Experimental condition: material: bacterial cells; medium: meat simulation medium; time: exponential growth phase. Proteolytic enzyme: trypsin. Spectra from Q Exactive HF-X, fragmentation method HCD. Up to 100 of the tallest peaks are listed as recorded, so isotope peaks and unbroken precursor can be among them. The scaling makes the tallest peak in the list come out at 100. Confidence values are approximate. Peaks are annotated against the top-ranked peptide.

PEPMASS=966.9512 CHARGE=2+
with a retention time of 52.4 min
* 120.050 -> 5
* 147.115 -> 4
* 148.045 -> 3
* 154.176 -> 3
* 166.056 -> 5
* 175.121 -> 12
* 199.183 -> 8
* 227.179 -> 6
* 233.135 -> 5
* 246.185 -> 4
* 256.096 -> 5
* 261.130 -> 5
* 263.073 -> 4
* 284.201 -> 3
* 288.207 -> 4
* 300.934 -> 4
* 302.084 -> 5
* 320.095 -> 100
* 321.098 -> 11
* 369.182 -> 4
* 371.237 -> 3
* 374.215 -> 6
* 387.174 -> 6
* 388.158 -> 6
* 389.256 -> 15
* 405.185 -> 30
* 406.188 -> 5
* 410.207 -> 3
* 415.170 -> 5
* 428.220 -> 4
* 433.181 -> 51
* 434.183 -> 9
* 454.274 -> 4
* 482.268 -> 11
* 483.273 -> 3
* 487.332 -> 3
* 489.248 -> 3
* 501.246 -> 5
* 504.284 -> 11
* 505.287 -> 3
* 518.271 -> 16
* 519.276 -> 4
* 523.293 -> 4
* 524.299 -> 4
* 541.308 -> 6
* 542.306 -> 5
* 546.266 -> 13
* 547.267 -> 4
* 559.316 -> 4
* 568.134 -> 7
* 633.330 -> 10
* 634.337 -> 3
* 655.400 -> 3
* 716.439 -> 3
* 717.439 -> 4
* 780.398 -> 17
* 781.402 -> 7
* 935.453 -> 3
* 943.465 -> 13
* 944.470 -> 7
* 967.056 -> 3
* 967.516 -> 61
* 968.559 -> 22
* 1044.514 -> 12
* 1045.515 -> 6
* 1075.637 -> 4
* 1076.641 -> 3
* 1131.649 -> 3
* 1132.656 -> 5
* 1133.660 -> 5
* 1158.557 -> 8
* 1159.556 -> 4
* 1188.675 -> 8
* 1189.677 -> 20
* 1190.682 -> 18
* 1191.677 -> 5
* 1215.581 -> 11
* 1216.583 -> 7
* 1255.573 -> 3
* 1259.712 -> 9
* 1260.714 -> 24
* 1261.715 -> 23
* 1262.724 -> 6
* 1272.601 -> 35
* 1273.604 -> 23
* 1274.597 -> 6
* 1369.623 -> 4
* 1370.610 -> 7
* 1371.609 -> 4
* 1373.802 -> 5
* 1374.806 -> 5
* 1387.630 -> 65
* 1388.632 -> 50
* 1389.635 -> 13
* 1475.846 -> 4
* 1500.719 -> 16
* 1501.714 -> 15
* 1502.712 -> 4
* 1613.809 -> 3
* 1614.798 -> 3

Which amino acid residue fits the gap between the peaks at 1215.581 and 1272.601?
Peak-to-peak difference 57.020; matches glycine (G), residue mass 57.021.

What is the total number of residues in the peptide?
Number of residues: 17.

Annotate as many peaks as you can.
y1 +R 175.121, y2 +I 288.207, y3 +T 389.256, y4 +D 504.284, y5 +E 633.330, y6 +F 780.398, y7 +Y 943.465, y8 +T 1044.514, y9 +N 1158.557, y10 +G 1215.581, y11 +G 1272.601, y12 +D 1387.630, y13 +I 1500.719, y14 +L 1613.809, b3 +GDM[Oxidation] 320.095, b4 +L 433.181, b5 +I 546.266, y11-NH3 1255.573, y12-H2O 1369.623, y12-NH3 1370.610, b3-CH4SO 256.096, b3-H2O 302.084, b4-CH4SO 369.182, b4-H2O 415.170, b5-CH4SO 482.268, a4 405.185, a5 518.271, M[Oxidation]L-CO internal 233.135, M[Oxidation]L internal 261.130, DM[Oxidation] internal 263.073, M[Oxidation]LI internal 374.215, DM[Oxidation]LI internal 489.248, b3 M+1 321.098, a4 M+1 406.188, b4 M+1 434.183, b5-CH4SO M+1 483.273, y4 M+1 505.287, a5 M+1 519.276, b5 M+1 547.267, y5 M+1 634.337, y6 M+1 781.402, y7 M+1 944.470, y8 M+1 1045.515, y9 M+1 1159.556, y10 M+1 1216.583, y11 M+1 1273.604, y11 M+2 1274.597, y12-NH3 M+1 1371.609, y12 M+1 1388.632, y12 M+2 1389.635, y13 M+1 1501.714, y13 M+2 1502.712

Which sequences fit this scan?
GDM[Oxidation]LIDGGNTYFEDTIR
Estimated confidence: 0.99
Alternatives: n/a
Apparently also in the isolation window: LLGSSTIAGGGSTLTQQLVK [z=2] - y1 147.115, b2 227.179, y2 246.185, b3 284.201, y4 487.332, b6 559.316, y6 716.439, y11 1131.649, y12 1188.675, y13 1259.712